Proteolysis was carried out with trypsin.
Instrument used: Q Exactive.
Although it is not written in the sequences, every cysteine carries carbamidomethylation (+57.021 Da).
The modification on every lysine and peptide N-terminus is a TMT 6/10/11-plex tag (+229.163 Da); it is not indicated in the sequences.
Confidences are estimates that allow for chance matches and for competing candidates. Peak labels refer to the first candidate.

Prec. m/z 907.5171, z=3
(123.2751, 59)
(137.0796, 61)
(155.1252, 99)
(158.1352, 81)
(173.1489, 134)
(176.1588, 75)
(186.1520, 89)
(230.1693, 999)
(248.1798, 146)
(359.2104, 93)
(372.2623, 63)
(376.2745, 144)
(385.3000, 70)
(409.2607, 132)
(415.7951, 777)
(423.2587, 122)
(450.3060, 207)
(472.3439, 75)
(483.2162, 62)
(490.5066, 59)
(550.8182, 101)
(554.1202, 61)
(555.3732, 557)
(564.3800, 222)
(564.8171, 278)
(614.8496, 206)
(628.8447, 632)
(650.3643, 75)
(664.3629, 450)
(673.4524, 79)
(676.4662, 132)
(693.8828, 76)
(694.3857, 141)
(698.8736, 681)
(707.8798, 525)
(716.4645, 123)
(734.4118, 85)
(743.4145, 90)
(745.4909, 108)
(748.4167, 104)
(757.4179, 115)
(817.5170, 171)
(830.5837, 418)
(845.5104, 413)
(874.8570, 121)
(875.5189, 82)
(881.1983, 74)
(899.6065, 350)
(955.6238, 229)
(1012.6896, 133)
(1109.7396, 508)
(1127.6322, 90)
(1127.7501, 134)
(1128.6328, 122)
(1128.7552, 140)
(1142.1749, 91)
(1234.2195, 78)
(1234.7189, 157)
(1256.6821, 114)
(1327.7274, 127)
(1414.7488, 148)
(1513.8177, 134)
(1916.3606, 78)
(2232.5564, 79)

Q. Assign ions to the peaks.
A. 230.1693 -> tag ion, 359.2104 -> b1, 376.2745 -> y1, 415.7951 -> y3²⁺, 423.2587 -> b3²⁺, 450.3060 -> y4-H3PO4²⁺, 483.2162 -> int(PGEQA), 555.3732 -> y6-H3PO4²⁺, 564.8171 -> b6²⁺, 628.8447 -> b7²⁺, 664.3629 -> b8²⁺, 698.8736 -> b9-H2O²⁺, 707.8798 -> b9²⁺, 716.4645 -> b2, 757.4179 -> b10²⁺, 817.5170 -> a3, 830.5837 -> y3, 845.5104 -> b3, 874.8570 -> p-H3PO4³⁺, 899.6065 -> y4-H3PO4, 1012.6896 -> y5-H3PO4, 1109.7396 -> y6-H3PO4, 1128.6328 -> b6, 1256.6821 -> b7, 1327.7274 -> b8, 1414.7488 -> b9, 1513.8177 -> b10

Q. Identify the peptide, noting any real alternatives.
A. EKEPGEQASVPLS[Phospho]PKK (almost certain, 99%)

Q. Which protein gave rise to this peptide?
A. Huntingtin (HTT, P42858), residues 1187 to 1202.

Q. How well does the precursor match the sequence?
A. The calculated m/z is 907.5184, so the error is -1.4 ppm.